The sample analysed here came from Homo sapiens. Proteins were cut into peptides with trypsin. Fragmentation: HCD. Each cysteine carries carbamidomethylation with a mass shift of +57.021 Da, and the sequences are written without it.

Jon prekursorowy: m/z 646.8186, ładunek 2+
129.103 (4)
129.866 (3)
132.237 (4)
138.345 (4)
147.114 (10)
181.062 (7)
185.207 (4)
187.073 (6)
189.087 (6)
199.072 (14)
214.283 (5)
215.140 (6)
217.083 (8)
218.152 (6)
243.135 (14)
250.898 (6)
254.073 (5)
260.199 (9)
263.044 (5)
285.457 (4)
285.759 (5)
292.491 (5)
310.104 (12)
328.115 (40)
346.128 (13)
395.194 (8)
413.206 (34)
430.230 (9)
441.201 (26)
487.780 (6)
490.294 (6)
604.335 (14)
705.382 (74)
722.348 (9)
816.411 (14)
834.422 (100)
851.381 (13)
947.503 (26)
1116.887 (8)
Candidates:
1. ESEIETNTELK, 0.99
Mods: none; Molecular formula: C53H89N13O24; Calculated monoisotopic mass: 1291.6143 Da; Precursor mass error: +6.4 ppm; Cleavages seen: 8 of 10; Source protein: Zinc finger protein 318 (ZNF318, Q5VUA4); Position in protein: 1772-1782; Order not shown by the fragments: E1-S2, T8-E9
Peak assignments: 834.422 is y7, 705.382 is y6, 328.115 is b3-H2O, 441.201 is b4-H2O, 947.503 is y8, 199.072 is b2-H2O, 243.135 is internal-EI, 816.411 is y7-H2O, 604.335 is y5, 346.128 is b3, 147.114 is y1, 260.199 is y2, 217.083 is b2, 490.294 is y4, 189.087 is a2, 215.140 is internal-EI-CO, 129.103 is y1-H2O